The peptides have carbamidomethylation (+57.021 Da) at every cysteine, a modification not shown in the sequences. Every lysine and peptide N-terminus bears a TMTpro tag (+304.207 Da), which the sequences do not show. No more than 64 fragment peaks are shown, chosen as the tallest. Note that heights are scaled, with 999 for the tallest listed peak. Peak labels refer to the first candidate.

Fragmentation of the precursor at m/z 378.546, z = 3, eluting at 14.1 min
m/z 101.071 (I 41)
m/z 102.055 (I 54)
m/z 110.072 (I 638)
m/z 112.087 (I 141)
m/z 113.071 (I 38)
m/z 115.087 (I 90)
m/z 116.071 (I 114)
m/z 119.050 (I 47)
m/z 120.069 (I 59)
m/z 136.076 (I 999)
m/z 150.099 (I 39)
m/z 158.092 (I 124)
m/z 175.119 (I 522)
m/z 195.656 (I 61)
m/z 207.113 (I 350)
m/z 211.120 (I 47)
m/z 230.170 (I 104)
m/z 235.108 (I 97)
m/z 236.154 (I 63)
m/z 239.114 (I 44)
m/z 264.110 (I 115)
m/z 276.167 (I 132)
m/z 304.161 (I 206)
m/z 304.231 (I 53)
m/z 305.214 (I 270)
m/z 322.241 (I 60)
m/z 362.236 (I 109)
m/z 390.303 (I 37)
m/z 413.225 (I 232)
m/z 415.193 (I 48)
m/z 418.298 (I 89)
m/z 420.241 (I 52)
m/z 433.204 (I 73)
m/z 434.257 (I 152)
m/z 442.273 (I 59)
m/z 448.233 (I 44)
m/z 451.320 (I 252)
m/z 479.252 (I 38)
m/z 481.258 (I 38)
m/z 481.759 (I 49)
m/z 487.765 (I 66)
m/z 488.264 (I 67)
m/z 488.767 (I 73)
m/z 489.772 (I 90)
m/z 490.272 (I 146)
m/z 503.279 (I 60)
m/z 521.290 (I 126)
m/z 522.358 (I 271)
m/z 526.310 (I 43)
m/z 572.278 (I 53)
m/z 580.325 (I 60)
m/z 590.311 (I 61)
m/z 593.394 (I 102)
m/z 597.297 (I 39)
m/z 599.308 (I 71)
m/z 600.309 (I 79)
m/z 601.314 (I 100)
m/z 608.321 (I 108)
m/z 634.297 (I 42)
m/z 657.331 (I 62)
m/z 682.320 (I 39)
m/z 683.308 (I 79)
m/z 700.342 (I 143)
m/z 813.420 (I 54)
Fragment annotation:
m/z 175.12: y1
m/z 276.17: y2
m/z 413.23: y3
m/z 526.31: y4
m/z 434.26: b1
m/z 521.29: b2
m/z 608.32: b3
m/z 158.09: y1-NH3
m/z 503.28: b2-H2O
m/z 590.31: b3-H2O
m/z 580.33: a3
m/z 102.06: imm. E
m/z 110.07: imm. H
m/z 112.09: imm. R-NH3
m/z 305.21: tag ion
Suggested sequence: ESSIHTR, probability 99%
Molecular formula: C41[13C]7H81N13[15N]2O16
Theoretical neutral mass: 1132.6161 Da
Intensity explained: 35%
Backbone bonds with an ion: 6 of 6
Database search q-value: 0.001
Order not shown by the fragments: none

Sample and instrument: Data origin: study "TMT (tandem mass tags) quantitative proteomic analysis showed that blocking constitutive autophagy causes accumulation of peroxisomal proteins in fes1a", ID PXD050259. Biological source: Arabidopsis thaliana. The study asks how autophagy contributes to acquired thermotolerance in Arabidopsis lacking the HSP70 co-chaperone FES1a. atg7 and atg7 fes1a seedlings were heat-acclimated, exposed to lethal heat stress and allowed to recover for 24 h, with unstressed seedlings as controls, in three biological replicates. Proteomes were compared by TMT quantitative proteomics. Protease for the digest: trypsin. Which instrument and fragmentation? Q Exactive HF and HCD.